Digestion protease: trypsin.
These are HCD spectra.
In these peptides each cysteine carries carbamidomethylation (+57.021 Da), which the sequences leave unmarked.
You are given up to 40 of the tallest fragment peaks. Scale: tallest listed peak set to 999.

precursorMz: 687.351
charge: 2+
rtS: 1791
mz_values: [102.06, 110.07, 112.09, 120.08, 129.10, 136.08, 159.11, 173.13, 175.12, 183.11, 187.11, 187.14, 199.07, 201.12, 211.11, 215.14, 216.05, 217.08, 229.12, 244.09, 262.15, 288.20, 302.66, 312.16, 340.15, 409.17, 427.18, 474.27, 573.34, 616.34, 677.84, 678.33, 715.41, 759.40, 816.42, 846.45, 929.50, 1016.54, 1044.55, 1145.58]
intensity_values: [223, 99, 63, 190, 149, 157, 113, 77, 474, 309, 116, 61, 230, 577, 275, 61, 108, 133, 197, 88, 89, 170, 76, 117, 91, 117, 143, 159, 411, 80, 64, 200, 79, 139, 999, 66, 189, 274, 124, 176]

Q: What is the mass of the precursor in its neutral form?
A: 1372.687 Da. Working: subtract the proton mass 1.00728 from the m/z, then multiply by 2.

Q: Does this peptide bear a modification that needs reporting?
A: Nope.

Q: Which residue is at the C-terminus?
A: R = arginine.

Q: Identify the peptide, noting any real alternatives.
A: {"EVESLGADVGELR": "firm"}

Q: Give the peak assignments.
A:
ion	m/z
y1+	175.12
y2+	288.20
y4+	474.27
y5+	573.34
y7+	759.40
y8+	816.42
y9+	929.50
y10+	1016.54
y11+	1145.58
b2+	229.12
b2-H2O+	211.11
b3-H2O+	340.15
b4-H2O+	427.18
a1+	102.06
a2+	201.12
internal ES-H2O	199.07
internal ES	217.08
internal GAD	244.09
imm. R-NH3	112.09
Likely co-fragmented peptide: ITDPTMVQAIER, 2+, precursor 687.36. Ions: b2+ 215.14, y5+ 616.34, y6+ 715.41, y7+ 846.45, y9+ 1044.55